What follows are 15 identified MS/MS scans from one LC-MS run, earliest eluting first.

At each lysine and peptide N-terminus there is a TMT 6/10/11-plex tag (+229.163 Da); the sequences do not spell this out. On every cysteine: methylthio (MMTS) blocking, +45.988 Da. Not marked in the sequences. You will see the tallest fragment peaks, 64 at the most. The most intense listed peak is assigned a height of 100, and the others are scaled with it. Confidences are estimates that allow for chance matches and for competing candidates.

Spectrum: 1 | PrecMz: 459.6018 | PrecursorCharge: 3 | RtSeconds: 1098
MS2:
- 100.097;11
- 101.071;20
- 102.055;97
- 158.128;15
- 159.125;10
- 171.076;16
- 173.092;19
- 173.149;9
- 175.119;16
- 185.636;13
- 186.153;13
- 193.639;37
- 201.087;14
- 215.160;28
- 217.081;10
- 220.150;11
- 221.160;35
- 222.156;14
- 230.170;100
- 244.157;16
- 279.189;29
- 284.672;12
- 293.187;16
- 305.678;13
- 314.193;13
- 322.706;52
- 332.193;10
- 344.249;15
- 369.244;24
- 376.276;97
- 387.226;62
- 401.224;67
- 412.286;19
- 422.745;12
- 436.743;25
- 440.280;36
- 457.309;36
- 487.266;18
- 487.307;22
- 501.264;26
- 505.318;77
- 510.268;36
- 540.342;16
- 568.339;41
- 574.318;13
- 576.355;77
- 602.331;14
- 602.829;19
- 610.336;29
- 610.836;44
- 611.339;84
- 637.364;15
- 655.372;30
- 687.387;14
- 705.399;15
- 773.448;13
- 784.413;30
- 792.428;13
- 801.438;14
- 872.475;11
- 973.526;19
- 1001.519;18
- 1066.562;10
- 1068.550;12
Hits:
#1 RAQSEAEK	confident, 99%
Fragment ions:
mz,ion
230.170,cleaved tag
376.276,y(1)+
102.055,immonium E
505.318,y(2)+
576.355,y(3)+
401.224,b(5)++
568.339,b(3)-NH3+
193.639,b(1)++
457.309,b(2)+
440.280,b(2)-NH3+
784.413,b(5)-NH3+
655.372,b(4)-NH3+
501.264,b(7)++
436.743,b(6)++
487.307,y(2)-H2O+
101.071,immonium Q
973.526,a(7)+
173.092,EA-CO internal
1001.519,b(7)+
487.266,y(7)-H2O++
244.157,y(2)-H2O++
293.187,b(3)++
705.399,y(4)+
801.438,b(5)+
687.387,y(4)-H2O+
201.087,EA internal
792.428,y(5)+
773.448,a(5)+
284.672,b(3)-NH3++
872.475,b(6)+
220.150,b(2)-H2O++
217.081,SE internal

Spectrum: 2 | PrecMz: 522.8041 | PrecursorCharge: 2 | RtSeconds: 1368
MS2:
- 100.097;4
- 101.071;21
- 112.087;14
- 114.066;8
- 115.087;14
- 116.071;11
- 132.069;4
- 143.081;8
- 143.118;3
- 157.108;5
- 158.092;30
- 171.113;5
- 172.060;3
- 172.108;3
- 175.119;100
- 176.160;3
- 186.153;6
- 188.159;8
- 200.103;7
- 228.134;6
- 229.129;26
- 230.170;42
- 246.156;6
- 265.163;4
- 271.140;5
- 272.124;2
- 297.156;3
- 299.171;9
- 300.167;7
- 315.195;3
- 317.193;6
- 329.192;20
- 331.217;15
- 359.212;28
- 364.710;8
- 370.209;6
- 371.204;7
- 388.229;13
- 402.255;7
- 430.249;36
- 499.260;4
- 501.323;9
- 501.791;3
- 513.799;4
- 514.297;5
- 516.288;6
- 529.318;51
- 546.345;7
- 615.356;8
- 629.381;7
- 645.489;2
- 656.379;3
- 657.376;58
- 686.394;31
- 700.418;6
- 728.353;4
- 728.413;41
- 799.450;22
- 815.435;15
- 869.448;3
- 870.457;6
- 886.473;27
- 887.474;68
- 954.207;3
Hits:
#1 EAVQAAAR	confident, 99%
Fragment ions:
mz,ion
175.119,y(1)+
657.376,b(4)+
529.318,b(3)+
230.170,cleaved tag
728.413,b(5)+
430.249,b(2)+
686.394,y(7)+
158.092,y(1)-NH3+
359.212,b(1)+
229.129,y(2)-NH3+
799.450,b(6)+
101.071,immonium Q
331.217,a(1)+
115.087,AA-CO internal
112.087,immonium R-NH3
388.229,y(4)+
299.171,AVQ internal
501.323,a(3)+
143.081,AA internal
615.356,y(6)+
402.255,a(2)+
200.103,QA internal
300.167,y(3)-NH3+
629.381,a(4)+
371.204,y(4)-NH3+
700.418,a(5)+
317.193,y(3)+
370.209,AVQA internal
516.288,y(5)+
228.134,VQ internal
246.156,y(2)+
271.140,QAA internal
157.108,y(1)-H2O+
171.113,AV internal
514.297,p-H2O++ M+1
499.260,y(5)-NH3+
513.799,p-H2O++
143.118,AV-CO internal
172.108,QA-CO internal

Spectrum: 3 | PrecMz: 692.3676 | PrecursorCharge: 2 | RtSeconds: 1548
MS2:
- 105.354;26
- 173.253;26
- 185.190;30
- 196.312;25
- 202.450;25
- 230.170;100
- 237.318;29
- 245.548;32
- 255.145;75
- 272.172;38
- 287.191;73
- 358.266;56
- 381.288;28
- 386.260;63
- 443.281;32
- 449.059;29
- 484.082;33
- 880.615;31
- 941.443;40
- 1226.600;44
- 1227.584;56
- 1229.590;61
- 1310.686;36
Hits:
#1 GVGPGGGGGGETPR	probable, 90%
Fragment ions:
mz,ion
230.170,cleaved tag
255.145,y(2)-NH3+
287.191,b(1)+
386.260,b(2)+
358.266,a(2)+
941.443,y(11)+
272.172,y(2)+
443.281,b(3)+

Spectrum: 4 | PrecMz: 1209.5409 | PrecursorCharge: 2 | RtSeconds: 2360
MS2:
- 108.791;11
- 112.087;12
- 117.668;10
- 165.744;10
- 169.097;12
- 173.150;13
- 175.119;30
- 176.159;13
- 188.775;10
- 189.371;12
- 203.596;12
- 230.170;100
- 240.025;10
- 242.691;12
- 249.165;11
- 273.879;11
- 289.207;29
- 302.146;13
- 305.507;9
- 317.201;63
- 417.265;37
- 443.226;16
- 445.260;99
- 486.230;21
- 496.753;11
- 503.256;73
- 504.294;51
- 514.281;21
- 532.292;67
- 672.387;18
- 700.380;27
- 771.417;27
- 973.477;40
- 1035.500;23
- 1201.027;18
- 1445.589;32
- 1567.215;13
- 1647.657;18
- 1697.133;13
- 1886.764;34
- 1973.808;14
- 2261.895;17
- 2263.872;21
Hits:
#1 SQSPAASDCSSSSSSASLPSSGR	probable, 90%
Fragment ions:
mz,ion
230.170,cleaved tag
445.260,b(2)+
503.256,y(5)+
532.292,b(3)+
317.201,b(1)+
504.294,a(3)+
973.477,b(8)+
417.265,a(2)+
1886.764,y(20)+
1445.589,y(15)+
175.119,y(1)+
289.207,a(1)+
771.417,b(6)+
700.380,b(5)+
1035.500,y(11)+
486.230,y(5)-NH3+
514.281,b(3)-H2O+
672.387,a(5)+
1647.657,y(17)+
1201.027,p-NH3++
1973.808,y(21)+
302.146,y(3)-NH3+
169.097,PA internal
112.087,immonium R-NH3

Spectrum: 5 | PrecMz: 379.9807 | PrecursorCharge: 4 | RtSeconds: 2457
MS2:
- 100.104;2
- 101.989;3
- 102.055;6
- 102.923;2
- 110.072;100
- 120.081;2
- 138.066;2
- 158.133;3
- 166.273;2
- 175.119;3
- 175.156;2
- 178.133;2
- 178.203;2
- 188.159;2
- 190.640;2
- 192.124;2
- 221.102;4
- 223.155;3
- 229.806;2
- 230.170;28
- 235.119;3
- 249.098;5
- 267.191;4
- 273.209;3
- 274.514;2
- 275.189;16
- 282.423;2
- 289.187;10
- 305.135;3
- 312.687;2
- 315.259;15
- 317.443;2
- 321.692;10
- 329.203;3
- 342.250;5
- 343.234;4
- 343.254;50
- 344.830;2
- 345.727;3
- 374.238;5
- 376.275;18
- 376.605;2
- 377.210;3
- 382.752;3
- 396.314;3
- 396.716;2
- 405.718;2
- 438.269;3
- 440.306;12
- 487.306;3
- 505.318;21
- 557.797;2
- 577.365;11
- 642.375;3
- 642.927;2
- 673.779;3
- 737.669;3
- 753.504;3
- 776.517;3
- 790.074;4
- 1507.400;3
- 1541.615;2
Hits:
#1 LPHLGQHEK	confident, 99%
Fragment ions:
mz,ion
110.072,immonium H
343.254,b(1)+
230.170,cleaved tag
505.318,y(2)+
376.275,y(1)+
315.259,a(1)+
440.306,b(2)+
577.365,b(3)+
289.187,b(3)++
321.692,y(3)++
102.055,immonium E
374.238,b(5)++
438.269,b(6)++
487.306,y(2)-H2O+
642.375,y(3)+
345.727,b(4)++
377.210,y(4)-NH3++
235.119,PH internal
312.687,y(3)-H2O++
405.718,y(5)-NH3++

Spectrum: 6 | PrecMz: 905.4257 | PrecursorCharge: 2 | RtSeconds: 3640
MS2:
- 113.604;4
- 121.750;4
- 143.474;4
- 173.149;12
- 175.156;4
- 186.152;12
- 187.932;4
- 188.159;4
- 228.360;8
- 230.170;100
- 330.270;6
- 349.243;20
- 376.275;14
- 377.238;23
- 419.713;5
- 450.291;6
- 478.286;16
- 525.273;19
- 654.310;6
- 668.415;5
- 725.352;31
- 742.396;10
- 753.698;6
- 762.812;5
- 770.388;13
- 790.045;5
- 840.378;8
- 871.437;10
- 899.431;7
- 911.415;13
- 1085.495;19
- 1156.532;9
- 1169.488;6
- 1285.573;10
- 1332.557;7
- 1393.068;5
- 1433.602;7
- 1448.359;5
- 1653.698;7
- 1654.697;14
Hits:
#1 FTYEEADAECK	confident, 99%
Fragment ions:
mz,ion
230.170,cleaved tag
725.352,y(4)+
377.238,b(1)+
349.243,a(1)+
525.273,y(2)+
1085.495,b(7)+
478.286,b(2)+
376.275,y(1)+
911.415,y(6)+
770.388,b(4)+
742.396,a(4)+
1285.573,b(9)+
871.437,a(5)+
1156.532,b(8)+
840.378,y(5)+
899.431,b(5)+
1433.602,y(10)+
1332.557,y(9)+
654.310,y(3)+
450.291,a(2)+
1169.488,y(8)+

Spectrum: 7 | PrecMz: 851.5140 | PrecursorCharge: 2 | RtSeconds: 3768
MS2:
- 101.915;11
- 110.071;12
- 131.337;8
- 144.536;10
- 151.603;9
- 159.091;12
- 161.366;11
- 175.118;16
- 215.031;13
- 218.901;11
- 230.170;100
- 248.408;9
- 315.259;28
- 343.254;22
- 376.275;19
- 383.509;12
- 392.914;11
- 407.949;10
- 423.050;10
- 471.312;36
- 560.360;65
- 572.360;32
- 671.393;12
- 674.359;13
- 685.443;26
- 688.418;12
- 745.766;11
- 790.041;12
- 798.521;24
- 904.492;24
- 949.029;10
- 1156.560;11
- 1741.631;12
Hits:
#1 LQTIISEQPSK	confident, 99%
Fragment ions:
mz,ion
230.170,cleaved tag
560.360,y(3)+
471.312,b(2)+
572.360,b(3)+
315.259,a(1)+
685.443,b(4)+
798.521,b(5)+
904.492,y(6)+
343.254,b(1)+
376.275,y(1)+
688.418,y(4)+
671.393,y(4)-NH3+

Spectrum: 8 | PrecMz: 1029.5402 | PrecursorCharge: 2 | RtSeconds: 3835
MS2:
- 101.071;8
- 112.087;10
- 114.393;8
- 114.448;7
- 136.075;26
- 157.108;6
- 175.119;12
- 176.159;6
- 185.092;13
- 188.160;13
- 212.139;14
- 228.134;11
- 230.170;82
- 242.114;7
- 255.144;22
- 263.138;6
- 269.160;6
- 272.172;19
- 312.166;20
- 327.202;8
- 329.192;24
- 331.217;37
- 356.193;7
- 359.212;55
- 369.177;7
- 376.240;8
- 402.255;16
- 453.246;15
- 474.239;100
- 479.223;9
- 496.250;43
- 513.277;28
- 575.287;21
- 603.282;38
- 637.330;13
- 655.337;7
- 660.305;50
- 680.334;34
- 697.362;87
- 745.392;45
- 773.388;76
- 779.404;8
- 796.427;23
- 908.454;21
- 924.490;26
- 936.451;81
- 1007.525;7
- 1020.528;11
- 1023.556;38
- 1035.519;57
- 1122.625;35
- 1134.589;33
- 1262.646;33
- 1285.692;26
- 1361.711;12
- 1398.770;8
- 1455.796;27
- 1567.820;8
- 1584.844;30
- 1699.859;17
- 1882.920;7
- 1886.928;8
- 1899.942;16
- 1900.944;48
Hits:
#1 EDEGLYVVQVPSPSGPR	confident, 99%
Fragment ions:
mz,ion
474.239,b(2)+
697.362,y(7)+
230.170,cleaved tag
936.451,b(6)+
773.388,b(5)+
1035.519,b(7)+
359.212,b(1)+
660.305,b(4)+
745.392,a(5)+
496.250,y(5)-NH3+
1023.556,y(10)+
603.282,b(3)+
331.217,a(1)+
1122.625,y(11)+
680.334,y(7)-NH3+
1134.589,b(8)+
1262.646,b(9)+
1584.844,y(15)+
513.277,y(5)+
1455.796,y(14)+
1285.692,y(12)+
924.490,y(9)+
136.075,immonium Y
329.192,y(3)+
796.427,y(8)+
255.144,y(2)-NH3+
575.287,a(3)+
908.454,a(6)+
312.166,y(3)-NH3+
272.172,y(2)+
1699.859,y(16)+
185.092,PS internal
175.119,y(1)+
1361.711,b(10)+
1020.528,p-H2O++
228.134,VQ internal
112.087,immonium R-NH3
327.202,VVQ internal
1567.820,y(15)-NH3+
1398.770,y(13)+
779.404,y(8)-NH3+
101.071,immonium Q
1007.525,a(7)+
369.177,PSPS internal
242.114,PSG internal
157.108,y(1)-H2O+
263.138,YV internal

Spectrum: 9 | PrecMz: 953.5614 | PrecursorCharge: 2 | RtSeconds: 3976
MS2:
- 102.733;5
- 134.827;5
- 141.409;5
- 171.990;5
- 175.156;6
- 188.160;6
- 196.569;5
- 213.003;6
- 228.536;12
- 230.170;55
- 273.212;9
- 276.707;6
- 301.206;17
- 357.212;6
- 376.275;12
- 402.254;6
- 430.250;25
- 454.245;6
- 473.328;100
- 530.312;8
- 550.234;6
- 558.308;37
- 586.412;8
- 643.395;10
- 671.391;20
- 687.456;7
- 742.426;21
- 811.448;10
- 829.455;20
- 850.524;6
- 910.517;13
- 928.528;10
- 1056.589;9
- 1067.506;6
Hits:
#1 AEQLASVQYTLPK	confident, 99%
Fragment ions:
mz,ion
473.328,y(2)+
230.170,cleaved tag
558.308,b(3)+
430.250,b(2)+
742.426,b(5)+
671.391,b(4)+
829.455,b(6)+
301.206,b(1)+
910.517,b(7)-H2O+
376.275,y(1)+
811.448,b(6)-H2O+
928.528,b(7)+
643.395,a(4)+
273.212,a(1)+
1056.589,b(8)+
530.312,a(3)+
586.412,y(3)+
687.456,y(4)+
402.254,a(2)+
850.524,y(5)+

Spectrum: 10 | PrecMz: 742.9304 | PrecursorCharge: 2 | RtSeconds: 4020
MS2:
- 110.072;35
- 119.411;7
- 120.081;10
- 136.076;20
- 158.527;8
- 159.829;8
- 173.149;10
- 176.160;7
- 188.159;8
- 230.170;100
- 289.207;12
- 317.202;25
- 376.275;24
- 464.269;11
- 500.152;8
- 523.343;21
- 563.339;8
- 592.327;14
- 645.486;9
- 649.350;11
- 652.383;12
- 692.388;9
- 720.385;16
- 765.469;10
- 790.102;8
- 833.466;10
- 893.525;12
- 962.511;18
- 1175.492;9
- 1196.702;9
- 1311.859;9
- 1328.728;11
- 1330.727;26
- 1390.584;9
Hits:
#1 SFQGALEFK	confident, 99%
Fragment ions:
mz,ion
230.170,cleaved tag
317.202,b(1)+
376.275,y(1)+
523.343,y(2)+
962.511,b(7)+
720.385,b(5)+
592.327,b(3)+
289.207,a(1)+
652.383,y(3)+
893.525,y(6)+
464.269,b(2)+
649.350,b(4)+
120.081,immonium F
765.469,y(4)+
833.466,b(6)+
692.388,a(5)+

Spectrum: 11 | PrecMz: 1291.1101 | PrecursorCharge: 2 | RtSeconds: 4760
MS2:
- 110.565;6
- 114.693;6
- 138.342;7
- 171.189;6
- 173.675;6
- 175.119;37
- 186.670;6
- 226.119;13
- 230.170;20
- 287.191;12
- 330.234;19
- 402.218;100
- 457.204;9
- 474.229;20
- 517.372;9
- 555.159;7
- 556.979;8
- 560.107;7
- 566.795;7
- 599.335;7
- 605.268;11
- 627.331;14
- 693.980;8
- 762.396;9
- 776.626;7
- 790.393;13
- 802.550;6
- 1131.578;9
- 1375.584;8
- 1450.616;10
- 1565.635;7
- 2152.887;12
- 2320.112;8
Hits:
#1 GDPQYLLDSNSWIEEMPSDR	probable, 90%
Fragment ions:
mz,ion
402.218,b(2)+
175.119,y(1)+
230.170,cleaved tag
474.229,y(4)+
627.331,b(4)+
790.393,b(5)+
226.119,PQ internal
287.191,b(1)+
605.268,y(5)+
1450.616,y(12)+
762.396,a(5)+
1131.578,b(8)+
457.204,y(4)-NH3+
1565.635,y(13)+
599.335,a(4)+

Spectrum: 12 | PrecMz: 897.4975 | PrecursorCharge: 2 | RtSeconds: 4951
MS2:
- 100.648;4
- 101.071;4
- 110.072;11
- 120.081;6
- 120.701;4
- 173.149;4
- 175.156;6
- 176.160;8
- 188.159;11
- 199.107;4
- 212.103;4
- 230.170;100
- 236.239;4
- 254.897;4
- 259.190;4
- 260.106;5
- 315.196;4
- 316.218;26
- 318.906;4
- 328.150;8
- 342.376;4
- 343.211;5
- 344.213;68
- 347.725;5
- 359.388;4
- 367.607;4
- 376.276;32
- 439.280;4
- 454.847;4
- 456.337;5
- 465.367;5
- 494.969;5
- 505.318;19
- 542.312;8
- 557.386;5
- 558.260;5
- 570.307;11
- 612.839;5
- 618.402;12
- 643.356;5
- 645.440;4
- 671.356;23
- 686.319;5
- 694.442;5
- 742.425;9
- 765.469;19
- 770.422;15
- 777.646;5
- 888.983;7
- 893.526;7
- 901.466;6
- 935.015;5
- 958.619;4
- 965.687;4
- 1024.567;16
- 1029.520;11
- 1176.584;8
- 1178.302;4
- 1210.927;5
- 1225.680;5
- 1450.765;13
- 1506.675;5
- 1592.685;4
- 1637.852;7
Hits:
#1 NPETVMQFLEK	confident, 99%
Fragment ions:
mz,ion
230.170,cleaved tag
344.213,b(1)+
376.276,y(1)+
316.218,a(1)+
671.356,b(4)+
505.318,y(2)+
765.469,y(4)+
1024.567,y(6)+
770.422,b(5)+
1450.765,y(10)+
618.402,y(3)+
1029.520,b(7)+
570.307,b(3)+
742.425,a(5)+
328.150,PET internal
542.312,a(3)+
1176.584,b(8)+
888.983,p-NH3++
893.526,y(5)+
120.081,immonium F
901.466,b(6)+
260.106,MQ internal
686.319,PETVMQ internal
643.356,a(4)+
558.260,PETVM internal
612.839,y(8)++
101.071,immonium Q

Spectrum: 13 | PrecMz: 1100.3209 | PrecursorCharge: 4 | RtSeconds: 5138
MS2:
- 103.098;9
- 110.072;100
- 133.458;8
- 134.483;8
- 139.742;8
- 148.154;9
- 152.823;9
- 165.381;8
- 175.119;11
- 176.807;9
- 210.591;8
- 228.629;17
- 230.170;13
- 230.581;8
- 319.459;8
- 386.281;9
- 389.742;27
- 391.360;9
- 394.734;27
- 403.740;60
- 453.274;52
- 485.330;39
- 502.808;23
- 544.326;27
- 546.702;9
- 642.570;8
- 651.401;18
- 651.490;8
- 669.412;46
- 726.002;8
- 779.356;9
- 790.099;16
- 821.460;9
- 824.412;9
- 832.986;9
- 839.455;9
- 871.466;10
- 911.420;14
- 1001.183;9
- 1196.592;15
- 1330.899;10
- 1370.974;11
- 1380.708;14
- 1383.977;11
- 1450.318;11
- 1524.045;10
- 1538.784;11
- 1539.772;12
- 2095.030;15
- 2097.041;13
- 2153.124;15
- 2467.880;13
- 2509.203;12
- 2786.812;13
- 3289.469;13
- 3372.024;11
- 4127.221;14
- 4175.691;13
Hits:
#1 AALPSHVVTM(ox)LDNFPTNLHPMSQLSAAITALNSESTFAR	probable, 85%
#2 something unlisted	unlikely, 15%
Fragment ions:
mz,ion
110.072,immonium H
403.740,b(6)++
453.274,b(7)++
669.412,b(5)+
485.330,b(3)+
544.326,b(9)-H2O++
394.734,b(6)-H2O++
502.808,b(8)++
651.401,b(5)-H2O+
1196.592,y(11)+
2095.030,y(20)+
1380.708,y(13)+
911.420,y(8)+
230.170,cleaved tag
175.119,y(1)+
1538.784,y(15)+
871.466,b(14)++

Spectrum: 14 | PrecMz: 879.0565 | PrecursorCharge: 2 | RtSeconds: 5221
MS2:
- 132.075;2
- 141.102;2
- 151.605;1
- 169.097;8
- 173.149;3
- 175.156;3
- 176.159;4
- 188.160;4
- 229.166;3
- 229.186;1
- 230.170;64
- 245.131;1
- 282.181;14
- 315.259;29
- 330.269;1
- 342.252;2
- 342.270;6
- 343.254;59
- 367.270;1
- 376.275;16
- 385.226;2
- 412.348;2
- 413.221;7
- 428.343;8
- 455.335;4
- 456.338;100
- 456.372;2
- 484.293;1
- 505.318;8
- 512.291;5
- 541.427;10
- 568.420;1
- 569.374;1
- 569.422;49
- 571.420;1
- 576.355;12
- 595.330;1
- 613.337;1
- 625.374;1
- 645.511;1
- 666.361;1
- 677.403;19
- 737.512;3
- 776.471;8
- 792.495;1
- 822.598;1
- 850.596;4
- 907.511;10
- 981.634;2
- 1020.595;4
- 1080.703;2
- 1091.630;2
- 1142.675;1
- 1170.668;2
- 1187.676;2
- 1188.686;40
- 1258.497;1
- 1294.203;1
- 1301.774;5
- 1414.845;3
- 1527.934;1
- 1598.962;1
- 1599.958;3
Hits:
#1 ILIPALMVTAEK	confident, 99%
Fragment ions:
mz,ion
456.338,b(2)+
230.170,cleaved tag
343.254,b(1)+
569.422,b(3)+
1188.686,y(9)+
315.259,a(1)+
677.403,y(4)+
376.275,y(1)+
282.181,IPA internal
576.355,y(3)+
541.427,a(3)+
907.511,y(6)+
505.318,y(2)+
776.471,y(5)+
428.343,a(2)+
169.097,PA internal
413.221,PALM internal
1301.774,y(10)+
512.291,PALMV internal
1020.595,y(7)+
850.596,b(6)+
737.512,b(5)+
1414.845,y(11)+
1091.630,y(8)+
1170.668,y(9)-H2O+
981.634,b(7)+
141.102,PA-CO internal
1080.703,b(8)+
822.598,a(6)+
613.337,PALMVT internal
245.131,LM internal

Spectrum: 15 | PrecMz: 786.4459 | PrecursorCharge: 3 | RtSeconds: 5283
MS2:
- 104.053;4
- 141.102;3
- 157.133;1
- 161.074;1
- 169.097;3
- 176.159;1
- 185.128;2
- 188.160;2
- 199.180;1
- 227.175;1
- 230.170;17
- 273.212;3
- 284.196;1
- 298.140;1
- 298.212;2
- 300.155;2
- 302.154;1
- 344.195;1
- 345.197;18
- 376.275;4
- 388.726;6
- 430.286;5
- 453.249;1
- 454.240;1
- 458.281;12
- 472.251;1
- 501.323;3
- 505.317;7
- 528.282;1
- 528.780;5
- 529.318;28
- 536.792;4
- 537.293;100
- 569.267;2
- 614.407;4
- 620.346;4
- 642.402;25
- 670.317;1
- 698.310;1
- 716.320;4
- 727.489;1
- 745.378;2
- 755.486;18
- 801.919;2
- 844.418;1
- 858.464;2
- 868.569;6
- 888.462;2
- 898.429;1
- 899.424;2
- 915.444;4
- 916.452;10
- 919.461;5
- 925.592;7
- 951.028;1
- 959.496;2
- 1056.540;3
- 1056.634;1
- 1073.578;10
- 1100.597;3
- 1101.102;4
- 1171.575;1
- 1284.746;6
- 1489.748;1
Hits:
#1 DLAILLGMLDPAERDEK	confident, 99%
Fragment ions:
mz,ion
537.293,y(7)++
529.318,b(3)+
642.402,b(4)+
345.197,b(1)+
755.486,b(5)+
230.170,cleaved tag
458.281,b(2)+
1073.578,y(7)+
505.317,y(2)+
925.592,b(7)+
868.569,b(6)+
388.726,y(4)++
1284.746,b(10)+
528.780,y(7)-NH3++
430.286,a(2)+
376.275,y(1)+
620.346,y(3)+
614.407,a(4)+
104.053,immonium M
501.323,a(3)+
141.102,PA-CO internal
169.097,PA internal
185.128,LA internal
569.267,PAERD internal
745.378,y(11)++
298.212,LAI internal
858.464,y(13)++
888.462,y(5)-NH3+
959.496,y(6)-NH3+
801.919,y(12)++
1489.748,y(11)+
454.240,PAER internal
284.196,LLG internal
727.489,a(5)+
528.282,y(7)-H2O++
157.133,LA-CO internal
1056.634,b(8)+
302.154,LGM internal
698.310,PAERDE internal
227.175,IL internal
1171.575,y(8)-NH3+
298.140,PAE internal
453.249,y(5)++
199.180,IL-CO internal

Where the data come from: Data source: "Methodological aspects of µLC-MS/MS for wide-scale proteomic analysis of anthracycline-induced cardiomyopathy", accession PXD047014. Organism of origin: Oryctolagus cuniculus. Digest: trypsin. Fragment spectra were generated by HCD and measured on Q Exactive.